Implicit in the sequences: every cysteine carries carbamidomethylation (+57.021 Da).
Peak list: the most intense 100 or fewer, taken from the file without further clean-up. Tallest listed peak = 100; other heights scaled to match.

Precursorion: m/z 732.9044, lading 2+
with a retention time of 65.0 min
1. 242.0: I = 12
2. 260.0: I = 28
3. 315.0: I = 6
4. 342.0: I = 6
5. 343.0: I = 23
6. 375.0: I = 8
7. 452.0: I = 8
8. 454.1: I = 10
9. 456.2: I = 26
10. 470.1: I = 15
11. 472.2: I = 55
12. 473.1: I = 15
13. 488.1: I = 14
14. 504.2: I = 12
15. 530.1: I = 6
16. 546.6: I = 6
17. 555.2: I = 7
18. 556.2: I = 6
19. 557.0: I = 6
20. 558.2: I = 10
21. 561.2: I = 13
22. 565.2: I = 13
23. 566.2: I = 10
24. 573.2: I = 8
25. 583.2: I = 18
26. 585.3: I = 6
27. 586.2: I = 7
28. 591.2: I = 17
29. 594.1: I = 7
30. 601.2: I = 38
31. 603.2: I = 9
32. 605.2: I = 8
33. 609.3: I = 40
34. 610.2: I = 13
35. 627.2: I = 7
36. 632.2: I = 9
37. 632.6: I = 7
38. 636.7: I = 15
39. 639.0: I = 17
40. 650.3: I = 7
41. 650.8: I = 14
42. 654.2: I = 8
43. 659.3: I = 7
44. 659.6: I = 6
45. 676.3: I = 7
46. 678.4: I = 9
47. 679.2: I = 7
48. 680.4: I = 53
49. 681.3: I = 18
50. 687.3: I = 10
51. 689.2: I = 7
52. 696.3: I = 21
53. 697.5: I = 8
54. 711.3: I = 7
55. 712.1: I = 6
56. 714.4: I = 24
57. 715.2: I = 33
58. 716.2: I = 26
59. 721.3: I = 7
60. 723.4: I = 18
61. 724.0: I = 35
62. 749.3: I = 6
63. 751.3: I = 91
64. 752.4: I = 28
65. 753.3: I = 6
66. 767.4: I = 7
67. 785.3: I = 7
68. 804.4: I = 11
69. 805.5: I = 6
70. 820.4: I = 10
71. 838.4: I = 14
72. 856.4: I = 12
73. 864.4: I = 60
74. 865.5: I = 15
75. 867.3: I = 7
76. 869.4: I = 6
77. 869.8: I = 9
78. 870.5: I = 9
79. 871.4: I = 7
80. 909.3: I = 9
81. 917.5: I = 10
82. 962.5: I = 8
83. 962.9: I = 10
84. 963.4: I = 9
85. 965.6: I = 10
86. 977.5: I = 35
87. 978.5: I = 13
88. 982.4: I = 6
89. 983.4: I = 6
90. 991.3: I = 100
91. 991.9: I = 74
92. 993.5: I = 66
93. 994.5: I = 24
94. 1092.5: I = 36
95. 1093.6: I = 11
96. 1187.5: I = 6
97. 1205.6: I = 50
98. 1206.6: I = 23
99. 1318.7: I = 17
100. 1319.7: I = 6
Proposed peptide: STALDLIAAHPDLK, probability 0.99
PTMs: none
Calculated mass: 1463.7984 Da
Share of listed intensity explained: 54%
Cleavages seen: 9 of 13
Precursor neutral mass: 1463.794 Da
Annotation: 242.0 b(3)-H2O; 260.0 b(3) or y(2); 470.1 b(5)-H2O; 472.2 y(4); 473.1 y(4) iso1; 488.1 b(5); 573.2 a(6); 583.2 b(6)-H2O; 601.2 b(6); 609.3 y(5); 610.2 y(5) iso1; 639.0 y(12)++; 680.4 y(6); 681.3 y(6) iso1; 696.3 b(7)-H2O; 697.5 b(7)-H2O iso1; 714.4 b(7); 724.0 precursor-H2O++; 751.3 y(7); 752.4 y(7) iso1; 767.4 b(8)-H2O; 785.3 b(8); 838.4 b(9)-H2O; 856.4 b(9); 864.4 y(8); 865.5 y(8) iso1; 977.5 y(9); 978.5 y(9) iso1; 993.5 b(10); 994.5 b(10) iso1; 1092.5 y(10); 1093.6 y(10) iso1; 1205.6 y(11) or b(12); 1318.7 b(13); 1319.7 b(13) iso1

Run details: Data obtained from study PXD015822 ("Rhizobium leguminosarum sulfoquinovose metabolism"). Organism(s): Rhizobium cf. leguminosarum. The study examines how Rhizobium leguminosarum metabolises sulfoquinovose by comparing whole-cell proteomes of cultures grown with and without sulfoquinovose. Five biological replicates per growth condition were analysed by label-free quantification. Recorded for this sample: material: whole cell lysate; treatment: sulfoquinovose. Digestion: trypsin. These are CID spectra acquired on LTQ Orbitrap Elite. Fragment masses are of low resolution, good to about 0.5 m/z.